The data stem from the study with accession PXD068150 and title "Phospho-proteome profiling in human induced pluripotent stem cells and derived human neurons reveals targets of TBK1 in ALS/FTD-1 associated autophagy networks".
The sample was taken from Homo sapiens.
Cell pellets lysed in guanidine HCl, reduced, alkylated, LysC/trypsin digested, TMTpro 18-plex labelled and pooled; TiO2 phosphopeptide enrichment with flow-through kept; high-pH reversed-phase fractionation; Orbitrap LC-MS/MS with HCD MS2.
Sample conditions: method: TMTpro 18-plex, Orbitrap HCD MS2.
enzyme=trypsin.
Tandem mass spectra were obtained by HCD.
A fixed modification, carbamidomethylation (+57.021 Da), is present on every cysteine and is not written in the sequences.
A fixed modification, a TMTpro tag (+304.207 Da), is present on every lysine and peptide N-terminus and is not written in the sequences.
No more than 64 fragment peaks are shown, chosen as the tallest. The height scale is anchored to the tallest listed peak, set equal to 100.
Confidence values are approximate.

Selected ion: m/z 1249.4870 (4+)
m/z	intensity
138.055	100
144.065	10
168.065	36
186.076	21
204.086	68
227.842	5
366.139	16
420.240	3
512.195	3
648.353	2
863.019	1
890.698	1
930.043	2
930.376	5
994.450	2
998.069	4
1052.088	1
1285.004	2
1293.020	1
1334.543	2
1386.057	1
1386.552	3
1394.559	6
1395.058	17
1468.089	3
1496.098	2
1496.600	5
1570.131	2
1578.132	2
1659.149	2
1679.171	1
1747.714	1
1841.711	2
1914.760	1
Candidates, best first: {"DVECGEGHFCHDNQTCCR, glycosylated (about 2409 Da of glycan, composition uncertain), taking the precursor as the M+1 isotope peak": "90%"}
Peak labels: 138.055 (HexNAc fragment), 144.065 (HexNAc fragment), 168.065 (HexNAc-2H2O), 186.076 (HexNAc-H2O), 204.086 (HexNAc), 366.139 (HexHexNAc), 420.240 (b1), 512.195 (HexHexNAcFuc), 648.353 (b3), 930.043 (Y1^3+), 930.376 (Y1^3+ isotope), 994.450 (b6), 1293.020 (Y0^2+), 1394.559 (Y1^2+), 1395.058 (Y1^2+ isotope), 1496.098 (Y2^2+), 1496.600 (Y2^2+ isotope), 1747.714 (b12)